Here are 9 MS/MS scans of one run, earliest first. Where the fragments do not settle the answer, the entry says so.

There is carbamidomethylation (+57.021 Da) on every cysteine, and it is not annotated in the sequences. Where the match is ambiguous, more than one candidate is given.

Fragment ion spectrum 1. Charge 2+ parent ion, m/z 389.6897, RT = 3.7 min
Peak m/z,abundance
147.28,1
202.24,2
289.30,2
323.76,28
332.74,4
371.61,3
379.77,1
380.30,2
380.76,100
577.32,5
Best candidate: GGSPTMTK (0.90)
Cleavages seen: 3 of 7
Precursor neutral mass: 777.365 Da
Residues whose order the peaks leave open: P4-T7
Peak labels: 147.28: y1 +K, 577.32: y5, 332.74: y6++ +S, 202.24: b3 +GGS, 323.76: y6-H2O++, 380.76: precursor-H2O++

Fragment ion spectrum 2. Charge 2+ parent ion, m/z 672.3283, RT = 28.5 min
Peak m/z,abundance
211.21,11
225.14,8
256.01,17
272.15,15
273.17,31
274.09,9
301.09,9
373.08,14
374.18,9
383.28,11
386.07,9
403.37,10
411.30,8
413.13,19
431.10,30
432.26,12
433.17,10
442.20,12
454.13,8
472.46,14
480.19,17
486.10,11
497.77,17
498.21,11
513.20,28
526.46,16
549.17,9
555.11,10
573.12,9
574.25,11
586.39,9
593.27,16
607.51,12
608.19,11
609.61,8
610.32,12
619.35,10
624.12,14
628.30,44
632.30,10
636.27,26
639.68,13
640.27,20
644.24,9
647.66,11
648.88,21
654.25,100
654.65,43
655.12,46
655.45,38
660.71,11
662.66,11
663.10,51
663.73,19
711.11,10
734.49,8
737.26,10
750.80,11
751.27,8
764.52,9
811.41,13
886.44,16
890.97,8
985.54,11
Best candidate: none found
Precursor neutral mass: 1342.642 Da

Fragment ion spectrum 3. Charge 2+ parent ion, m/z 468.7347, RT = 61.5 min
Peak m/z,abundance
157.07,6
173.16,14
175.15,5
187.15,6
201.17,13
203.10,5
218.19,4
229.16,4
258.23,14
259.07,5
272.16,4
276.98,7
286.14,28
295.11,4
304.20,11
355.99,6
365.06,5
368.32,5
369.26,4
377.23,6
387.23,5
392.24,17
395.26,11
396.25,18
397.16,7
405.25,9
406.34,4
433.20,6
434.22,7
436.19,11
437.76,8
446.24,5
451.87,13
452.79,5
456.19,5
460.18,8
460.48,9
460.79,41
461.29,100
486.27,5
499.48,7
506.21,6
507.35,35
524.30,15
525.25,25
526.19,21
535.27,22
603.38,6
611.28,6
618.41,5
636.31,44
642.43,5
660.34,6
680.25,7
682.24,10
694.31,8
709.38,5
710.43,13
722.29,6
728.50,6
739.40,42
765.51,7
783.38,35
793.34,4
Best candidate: no confident match
Precursor neutral mass: 935.455 Da

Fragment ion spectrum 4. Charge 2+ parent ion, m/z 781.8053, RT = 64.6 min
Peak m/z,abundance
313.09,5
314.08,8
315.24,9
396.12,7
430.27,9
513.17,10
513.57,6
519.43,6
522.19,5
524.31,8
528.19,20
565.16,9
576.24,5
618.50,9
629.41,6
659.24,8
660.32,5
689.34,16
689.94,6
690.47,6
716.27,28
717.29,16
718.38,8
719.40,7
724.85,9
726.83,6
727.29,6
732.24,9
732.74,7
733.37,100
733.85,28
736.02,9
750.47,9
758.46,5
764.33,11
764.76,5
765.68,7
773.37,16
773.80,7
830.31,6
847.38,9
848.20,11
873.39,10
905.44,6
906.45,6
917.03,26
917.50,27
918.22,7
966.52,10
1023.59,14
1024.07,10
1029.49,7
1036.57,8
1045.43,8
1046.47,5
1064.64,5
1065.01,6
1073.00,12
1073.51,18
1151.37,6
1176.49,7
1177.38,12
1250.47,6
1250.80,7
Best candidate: no peptide assigned
Precursor neutral mass: 1561.596 Da

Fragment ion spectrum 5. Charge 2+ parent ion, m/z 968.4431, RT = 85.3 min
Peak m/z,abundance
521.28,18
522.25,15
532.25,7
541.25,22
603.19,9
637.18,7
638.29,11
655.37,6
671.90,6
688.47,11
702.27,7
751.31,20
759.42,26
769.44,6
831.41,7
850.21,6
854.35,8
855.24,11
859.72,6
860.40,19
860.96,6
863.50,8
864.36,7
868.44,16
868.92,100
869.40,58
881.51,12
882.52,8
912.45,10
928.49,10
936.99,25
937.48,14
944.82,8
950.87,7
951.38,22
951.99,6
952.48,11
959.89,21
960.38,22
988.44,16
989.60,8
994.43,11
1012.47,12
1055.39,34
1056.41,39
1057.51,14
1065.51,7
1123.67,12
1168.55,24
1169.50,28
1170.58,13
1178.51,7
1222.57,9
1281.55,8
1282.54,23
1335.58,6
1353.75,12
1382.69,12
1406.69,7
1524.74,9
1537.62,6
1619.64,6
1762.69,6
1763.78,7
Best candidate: LSPDGNALLSNSMDNTMR (0.90)
Cleavages seen: 7 of 17
Precursor neutral mass: 1934.872 Da
Residues whose order the peaks leave open: L1-S2, P3-A7, S10-N11, M13-D14, N15-R18
Peak labels: 521.28: y4, 854.35: y7 +SMD, 1055.39: y9 +SN, 1168.55: y10 +L, 1281.55: y11 +L, 868.44: y16++, 655.37: b7, 881.51: b9 +LL, 1169.50: b12 +SNS, 951.38: y8-NH3, 1335.58: y12-NH3, 637.18: b7-H2O, 638.29: b7-NH3, 751.31: b8-NH3, 863.50: b9-H2O, 1065.51: b11-NH3, 1282.54: b13-H2O, 882.52: b9 M+1, 1170.58: b12 M+1

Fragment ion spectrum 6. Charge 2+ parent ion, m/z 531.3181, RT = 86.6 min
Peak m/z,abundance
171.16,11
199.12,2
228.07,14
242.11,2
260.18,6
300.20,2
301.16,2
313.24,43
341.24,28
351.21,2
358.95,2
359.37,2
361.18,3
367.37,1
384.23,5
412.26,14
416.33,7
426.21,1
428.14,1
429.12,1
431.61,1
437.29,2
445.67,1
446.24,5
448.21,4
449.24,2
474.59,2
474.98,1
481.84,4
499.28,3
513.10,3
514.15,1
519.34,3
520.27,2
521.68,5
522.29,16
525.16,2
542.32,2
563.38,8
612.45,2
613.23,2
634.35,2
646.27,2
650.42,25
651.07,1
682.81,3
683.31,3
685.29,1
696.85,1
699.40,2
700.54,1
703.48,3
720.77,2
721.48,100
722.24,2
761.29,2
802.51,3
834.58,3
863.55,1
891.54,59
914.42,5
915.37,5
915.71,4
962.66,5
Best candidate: VAGIASFGVLK (0.99)
Cleavages seen: 9 of 10
Precursor neutral mass: 1060.622 Da
Residues whose order the peaks leave open: G8-V9
Peak labels: 260.18: y2 +LK, 416.33: y4 +GV, 563.38: y5 +F, 650.42: y6 +S, 721.48: y7 +A, 834.58: y8 +I, 891.54: y9 +G, 962.66: y10 +A, 481.84: y10++, 171.16: b2 +VA, 228.07: b3 +G, 341.24: b4 +I, 412.26: b5 +A, 499.28: b6 +S, 646.27: b7 +F, 802.51: b9 +GV, 915.71: b10 +L, 313.24: a4, 522.29: precursor-H2O++

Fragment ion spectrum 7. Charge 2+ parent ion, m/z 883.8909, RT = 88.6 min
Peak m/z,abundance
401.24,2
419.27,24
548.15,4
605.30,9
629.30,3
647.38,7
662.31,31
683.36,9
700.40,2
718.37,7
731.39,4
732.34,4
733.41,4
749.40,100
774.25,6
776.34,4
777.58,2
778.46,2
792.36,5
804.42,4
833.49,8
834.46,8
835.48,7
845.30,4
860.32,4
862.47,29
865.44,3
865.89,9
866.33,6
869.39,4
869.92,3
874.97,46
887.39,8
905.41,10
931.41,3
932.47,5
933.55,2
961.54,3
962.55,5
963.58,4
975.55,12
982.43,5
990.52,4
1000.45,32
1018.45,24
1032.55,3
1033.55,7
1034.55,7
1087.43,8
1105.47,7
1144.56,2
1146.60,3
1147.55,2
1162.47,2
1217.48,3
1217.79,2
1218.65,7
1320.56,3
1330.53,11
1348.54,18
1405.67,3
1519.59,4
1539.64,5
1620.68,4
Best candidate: VEM(+15.99)LEDEVGDVMQEK (0.25) / something unlisted (0.75)
Precursor neutral mass: 1765.767 Da
Peak labels: 749.40: y6, 905.41: y8 +VG, 862.47: b7, 961.54: b8 +V, 1018.45: b9 +G, 1620.68: b14, 731.39: y6-H2O, 732.34: y6-NH3, 887.39: y8-H2O, 1000.45: b9-H2O, 990.52: a9, 1105.47: a10, 874.97: precursor-H2O++

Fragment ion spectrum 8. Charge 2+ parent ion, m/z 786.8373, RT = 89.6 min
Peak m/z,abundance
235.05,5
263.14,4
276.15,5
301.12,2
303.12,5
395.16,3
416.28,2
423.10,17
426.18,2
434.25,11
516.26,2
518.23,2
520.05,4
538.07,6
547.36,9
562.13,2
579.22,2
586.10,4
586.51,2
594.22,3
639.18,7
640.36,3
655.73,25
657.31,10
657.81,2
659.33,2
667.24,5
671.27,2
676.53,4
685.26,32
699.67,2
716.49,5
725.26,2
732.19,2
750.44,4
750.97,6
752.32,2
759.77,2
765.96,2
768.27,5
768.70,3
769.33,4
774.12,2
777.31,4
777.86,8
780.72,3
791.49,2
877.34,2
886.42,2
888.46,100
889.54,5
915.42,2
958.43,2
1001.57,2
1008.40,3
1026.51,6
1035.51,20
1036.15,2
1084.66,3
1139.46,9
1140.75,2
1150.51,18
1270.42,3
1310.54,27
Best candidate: no reliable match
Precursor neutral mass: 1571.660 Da

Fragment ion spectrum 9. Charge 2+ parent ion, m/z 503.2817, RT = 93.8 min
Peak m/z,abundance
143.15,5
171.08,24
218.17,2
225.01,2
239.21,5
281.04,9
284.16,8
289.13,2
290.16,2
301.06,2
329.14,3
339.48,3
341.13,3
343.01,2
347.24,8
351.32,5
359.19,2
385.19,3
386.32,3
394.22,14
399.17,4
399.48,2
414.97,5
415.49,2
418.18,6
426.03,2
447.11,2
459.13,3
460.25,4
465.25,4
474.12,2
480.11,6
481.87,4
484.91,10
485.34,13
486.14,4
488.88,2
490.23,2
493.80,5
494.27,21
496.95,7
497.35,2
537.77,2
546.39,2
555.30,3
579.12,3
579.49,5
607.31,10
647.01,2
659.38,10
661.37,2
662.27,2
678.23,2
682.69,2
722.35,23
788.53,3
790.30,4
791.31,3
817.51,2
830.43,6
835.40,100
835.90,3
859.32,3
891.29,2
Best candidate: AVLDFLEAK (0.99)
Cleavages seen: 6 of 8
Precursor neutral mass: 1004.549 Da
Residues whose order the peaks leave open: A1-V2, A8-K9
Peak labels: 218.17: y2 +AK, 347.24: y3 +E, 460.25: y4 +L, 607.31: y5 +F, 722.35: y6 +D, 835.40: y7 +L, 418.18: y7++, 171.08: b2 +AV, 284.16: b3 +L, 399.17: b4 +D, 546.39: b5 +F, 659.38: b6 +L, 788.53: b7 +E, 329.14: y3-H2O, 143.15: a2, 494.27: precursor-H2O++

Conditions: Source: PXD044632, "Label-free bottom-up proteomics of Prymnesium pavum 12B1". Biological source: Prymnesium parvum. Recorded for this sample: strain: 12B1; material: lyophilized cell pellet; extract: tryptic peptides (urea/SDS lysate). Digestion: trypsin. Acquisition: CID on Orbitrap Fusion. Expect fragment mass errors of up to 0.5 m/z.